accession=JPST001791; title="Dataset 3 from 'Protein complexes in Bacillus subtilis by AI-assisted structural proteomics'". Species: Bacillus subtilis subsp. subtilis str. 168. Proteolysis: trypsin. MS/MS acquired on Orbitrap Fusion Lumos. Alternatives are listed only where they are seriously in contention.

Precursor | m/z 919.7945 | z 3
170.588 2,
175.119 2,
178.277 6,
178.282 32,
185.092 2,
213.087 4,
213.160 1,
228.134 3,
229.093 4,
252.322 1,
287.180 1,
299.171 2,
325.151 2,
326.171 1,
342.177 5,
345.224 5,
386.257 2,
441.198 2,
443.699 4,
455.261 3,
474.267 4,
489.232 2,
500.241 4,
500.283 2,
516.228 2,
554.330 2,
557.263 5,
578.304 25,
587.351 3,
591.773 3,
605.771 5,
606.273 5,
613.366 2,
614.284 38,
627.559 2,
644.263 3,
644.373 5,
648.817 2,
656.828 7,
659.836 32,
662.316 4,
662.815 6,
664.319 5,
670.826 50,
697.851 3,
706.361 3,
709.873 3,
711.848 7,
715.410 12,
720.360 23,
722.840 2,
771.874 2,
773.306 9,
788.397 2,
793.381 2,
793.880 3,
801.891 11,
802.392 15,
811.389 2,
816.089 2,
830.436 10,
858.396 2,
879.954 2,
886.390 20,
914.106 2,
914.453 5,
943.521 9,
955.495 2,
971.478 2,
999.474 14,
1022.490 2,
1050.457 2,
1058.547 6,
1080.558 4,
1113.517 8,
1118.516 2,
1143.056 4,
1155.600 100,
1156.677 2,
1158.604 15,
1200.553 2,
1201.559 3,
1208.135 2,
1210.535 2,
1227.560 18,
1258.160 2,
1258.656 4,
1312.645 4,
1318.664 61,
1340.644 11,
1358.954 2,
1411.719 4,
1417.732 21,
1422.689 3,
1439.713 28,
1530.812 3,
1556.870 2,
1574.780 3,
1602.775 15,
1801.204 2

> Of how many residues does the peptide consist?
Its length is 24 residues.

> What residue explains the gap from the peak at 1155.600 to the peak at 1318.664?
A difference of 163.064 is observed; it matches tyrosine (Y), residue mass 163.063.

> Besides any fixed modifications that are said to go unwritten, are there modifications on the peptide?
Nope.

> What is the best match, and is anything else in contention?
  NREDEEILNNLVYPDIDAGIEGIR, probability 0.99

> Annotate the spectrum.
175.119 y1; 185.092 internal-PD-CO; 213.087 internal-PD; 213.160 internal-LV; 228.134 internal-LN; 229.093 internal-NN; 326.171 internal-PDI; 342.177 internal-LNN; 345.224 y3; 441.198 internal-PDID; 443.699 b7++; 455.261 internal-ILNN; 474.267 y4; 489.232 internal-YPDI; 500.241 b8++; 557.263 b9++; 578.304 y11++; 587.351 y5; 605.771 b10-NH3++; 606.273 b10-NH3++ 13C; 614.284 b10++; 644.263 b5; 644.373 y6; 659.836 y12++; 662.316 b11-NH3++; 662.815 b11-NH3++ 13C; 670.826 b11++; 711.848 b12-NH3++; 715.410 y7; 720.360 b12++; 773.306 b6; 793.381 b13-NH3++; 793.880 b13-NH3++ 13C; 801.891 b13++; 802.392 b13++ 13C; 830.436 y8; 858.396 a7; 879.954 y16++; 886.390 b7; 943.521 y9; 971.478 a8; 999.474 b8; 1058.547 y10; 1113.517 b9; 1155.600 y11; 1210.535 b10-NH3; 1227.560 b10; 1312.645 a11; 1318.664 y12; 1340.644 b11; 1411.719 a12; 1417.732 y13; 1422.689 b12-NH3; 1439.713 b12; 1530.812 y14; 1574.780 a13; 1602.775 b13

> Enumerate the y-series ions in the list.
y1, y3, y4, y5, y6, y7, y8, y9, y10, y11, y12, y13, y14 and y16.

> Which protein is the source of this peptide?
Uncharacterized oxidoreductase YfiI (yfiI, P94437), residues 351 to 374.

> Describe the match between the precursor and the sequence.
The deviation from the calculated m/z of 919.7945 is 0.0 ppm.

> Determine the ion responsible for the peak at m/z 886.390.
m/z 886.390 is b7: the first 7 residues (NREDEEI), charge 1+.